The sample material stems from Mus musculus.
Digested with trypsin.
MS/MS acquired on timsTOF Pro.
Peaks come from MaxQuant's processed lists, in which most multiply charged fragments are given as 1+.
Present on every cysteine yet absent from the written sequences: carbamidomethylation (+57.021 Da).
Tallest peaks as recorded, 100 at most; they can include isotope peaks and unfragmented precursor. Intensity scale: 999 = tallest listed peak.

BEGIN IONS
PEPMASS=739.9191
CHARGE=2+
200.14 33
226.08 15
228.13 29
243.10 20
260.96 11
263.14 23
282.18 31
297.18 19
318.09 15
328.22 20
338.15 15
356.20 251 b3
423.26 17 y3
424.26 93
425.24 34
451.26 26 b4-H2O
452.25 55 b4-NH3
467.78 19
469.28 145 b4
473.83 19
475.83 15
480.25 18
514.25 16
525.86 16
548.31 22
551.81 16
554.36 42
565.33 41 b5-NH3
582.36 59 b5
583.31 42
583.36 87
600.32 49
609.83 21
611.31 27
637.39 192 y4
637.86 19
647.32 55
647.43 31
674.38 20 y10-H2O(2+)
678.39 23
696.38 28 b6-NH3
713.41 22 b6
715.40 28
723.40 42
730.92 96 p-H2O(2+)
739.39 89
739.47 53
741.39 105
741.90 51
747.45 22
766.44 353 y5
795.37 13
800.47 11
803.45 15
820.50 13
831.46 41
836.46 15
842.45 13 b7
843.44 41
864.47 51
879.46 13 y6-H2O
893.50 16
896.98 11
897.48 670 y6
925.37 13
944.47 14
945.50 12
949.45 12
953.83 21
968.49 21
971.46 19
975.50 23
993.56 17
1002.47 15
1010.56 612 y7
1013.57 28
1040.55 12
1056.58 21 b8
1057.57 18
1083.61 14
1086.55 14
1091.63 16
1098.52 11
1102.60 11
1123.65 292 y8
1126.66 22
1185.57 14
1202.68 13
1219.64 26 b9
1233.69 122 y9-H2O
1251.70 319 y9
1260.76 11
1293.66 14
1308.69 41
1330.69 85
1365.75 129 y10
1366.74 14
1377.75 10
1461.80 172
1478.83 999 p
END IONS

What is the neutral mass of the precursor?
The m/z less the proton mass (1.00728), all multiplied by 2, is 1477.824 Da.

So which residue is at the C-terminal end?
The residue is lysine (K).

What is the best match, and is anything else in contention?
INQLLMEK[hydroxyisobutyryl]YLK
ID confidence: very likely, 90%